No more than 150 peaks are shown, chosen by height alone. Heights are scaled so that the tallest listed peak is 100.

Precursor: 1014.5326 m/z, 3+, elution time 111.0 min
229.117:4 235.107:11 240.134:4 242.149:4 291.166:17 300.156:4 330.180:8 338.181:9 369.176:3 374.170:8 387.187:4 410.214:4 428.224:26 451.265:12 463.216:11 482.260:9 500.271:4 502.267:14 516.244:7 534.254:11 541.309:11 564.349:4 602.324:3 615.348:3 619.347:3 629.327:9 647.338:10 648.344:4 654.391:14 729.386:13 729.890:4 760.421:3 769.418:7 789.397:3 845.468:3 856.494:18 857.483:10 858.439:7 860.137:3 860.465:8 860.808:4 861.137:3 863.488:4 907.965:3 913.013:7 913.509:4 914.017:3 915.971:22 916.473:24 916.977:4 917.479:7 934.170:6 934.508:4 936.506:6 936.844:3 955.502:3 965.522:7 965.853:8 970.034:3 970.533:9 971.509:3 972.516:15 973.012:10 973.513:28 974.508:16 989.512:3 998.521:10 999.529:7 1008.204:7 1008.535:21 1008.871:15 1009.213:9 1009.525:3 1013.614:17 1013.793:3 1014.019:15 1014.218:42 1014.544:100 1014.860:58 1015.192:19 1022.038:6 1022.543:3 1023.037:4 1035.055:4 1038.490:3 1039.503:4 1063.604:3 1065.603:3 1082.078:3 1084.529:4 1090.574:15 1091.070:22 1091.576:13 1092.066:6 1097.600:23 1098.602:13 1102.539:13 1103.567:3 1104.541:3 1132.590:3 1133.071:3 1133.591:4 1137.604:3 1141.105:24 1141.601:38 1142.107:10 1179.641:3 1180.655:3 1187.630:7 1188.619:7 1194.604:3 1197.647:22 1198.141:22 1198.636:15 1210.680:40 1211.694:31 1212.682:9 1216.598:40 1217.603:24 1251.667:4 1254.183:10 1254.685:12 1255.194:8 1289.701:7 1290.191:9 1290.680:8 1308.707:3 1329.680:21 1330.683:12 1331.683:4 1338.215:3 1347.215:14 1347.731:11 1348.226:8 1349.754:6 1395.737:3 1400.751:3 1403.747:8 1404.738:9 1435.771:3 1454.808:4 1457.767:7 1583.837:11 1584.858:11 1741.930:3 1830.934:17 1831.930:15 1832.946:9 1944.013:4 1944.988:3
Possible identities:
  FSLDALITHVLPFEKINEGFDLLHSGK picked at isotope +1: probable
Mods: none
Elemental formula: C142H218N34O40
Cleavages seen: 21 of 26
Measured neutral mass: 3040.576 Da (M+1 peak)
Labelled peaks:
229.117	int(LD)
235.107	b2
291.166	y3
300.156	int(LDA)
330.180	b3-H2O
338.181	int(THV)
374.170	int(PFE)
387.187	int(SLDA)
410.214	y4-H2O
428.224	y4
451.265	int(ITHV)
463.216	b4
502.267	int(PFEK)
516.244	b5-H2O
534.254	b5
541.309	y5
615.348	int(PFEKI)
619.347	a6
629.327	b6-H2O
647.338	b6
648.344	b6 isotope
654.391	y6
729.386	y13++
729.890	y13++ isotope
760.421	b7
769.418	y7
858.439	y15-H2O++
913.013	b16++
913.509	b16++ isotope
914.017	b16++ 2nd isotope
915.971	y16++
916.473	y16++ isotope
916.977	y16++ 2nd isotope
917.479	y16++ 3rd isotope
955.502	y9-H2O
970.034	b17++
970.533	a9
972.516	y17++
973.012	y17++ isotope
973.513	y9
974.508	y9 isotope
998.521	b9
999.529	b9 isotope
1008.204	prec-H2O+++
1008.535	prec-NH3+++
1008.871	prec-NH3+++ isotope
1009.213	prec-NH3+++ 2nd isotope
1022.038	y18++
1022.543	y18++ isotope
1023.037	y18++ 2nd isotope
1084.529	y10-H2O
1090.574	y19++
1091.070	y19++ isotope
1091.576	y19++ 2nd isotope
1097.600	b10
1098.602	b10 isotope
1102.539	y10
1132.590	y20-NH3++
1141.105	y20++
1141.601	y20++ isotope
1142.107	y20++ 2nd isotope
1188.619	y21-H2O++
1197.647	y21++
1198.141	y21++ isotope
1198.636	y21++ 2nd isotope
1210.680	b11
1211.694	b11 isotope
1216.598	y11
1217.603	y11 isotope
1254.183	y22++
1254.685	y22++ isotope
1255.194	y22++ 2nd isotope
1289.701	y23++
1329.680	y12
1330.683	y12 isotope
1331.683	y12 2nd isotope
1338.215	y24-H2O++
1347.215	y24++
1403.747	y25++
1454.808	b13
1457.767	y13
1583.837	b14
1830.934	y16
1831.930	y16 isotope
1832.946	y16 2nd isotope
1944.013	y17

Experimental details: Organism: Homo sapiens. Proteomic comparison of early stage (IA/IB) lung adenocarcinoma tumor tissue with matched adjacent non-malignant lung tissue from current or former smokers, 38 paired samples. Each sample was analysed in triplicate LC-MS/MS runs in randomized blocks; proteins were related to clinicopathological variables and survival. The sample: material: lung tissue; clinical group: lung adenocarcinoma tumor; method: nanoLC-MS/MS, Q Exactive Plus, data-dependent, label-free. Cleavage enzyme: trypsin. How were the ions fragmented? By HCD.